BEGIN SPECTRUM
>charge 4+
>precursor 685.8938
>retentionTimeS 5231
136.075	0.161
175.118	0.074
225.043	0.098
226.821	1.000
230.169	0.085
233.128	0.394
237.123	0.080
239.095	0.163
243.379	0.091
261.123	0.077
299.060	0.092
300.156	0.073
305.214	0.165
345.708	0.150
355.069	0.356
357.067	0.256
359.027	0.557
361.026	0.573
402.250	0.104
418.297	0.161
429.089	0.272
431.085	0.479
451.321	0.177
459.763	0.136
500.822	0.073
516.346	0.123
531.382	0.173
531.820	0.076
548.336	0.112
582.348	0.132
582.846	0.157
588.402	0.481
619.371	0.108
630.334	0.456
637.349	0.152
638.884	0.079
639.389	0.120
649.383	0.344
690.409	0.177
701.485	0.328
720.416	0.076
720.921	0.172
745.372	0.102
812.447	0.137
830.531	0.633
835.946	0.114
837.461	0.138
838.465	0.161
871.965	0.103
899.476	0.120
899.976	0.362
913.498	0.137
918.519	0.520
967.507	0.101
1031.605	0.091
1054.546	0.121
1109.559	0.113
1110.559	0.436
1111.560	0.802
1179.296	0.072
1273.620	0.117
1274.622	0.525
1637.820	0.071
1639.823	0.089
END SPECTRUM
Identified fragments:
830.531: b5
588.402: b3
630.334: y5
701.485: b4
531.382: b2
305.214: cleaved tag
418.297: b1
136.075: immonium Y
582.846: y7++ isotope
582.348: y7++
639.389: y8++ isotope
899.476: y13++
638.884: y8++
531.820: y6++
720.416: y9++
175.118: y1
300.156: int GLE
Putative peptide: [+304.2071]-ILGLEIGADDYITK[+304.2071]PFNPR
Probability correct: 0.99
Error: +0.2 ppm
Bond coverage: 12 of 18
Precursor neutral mass: 2739.546 Da
Order not fixed by the main ion series: G7-D10, P15-P18

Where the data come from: The proteins were cleaved with trypsin. Data acquired on Orbitrap Fusion Lumos.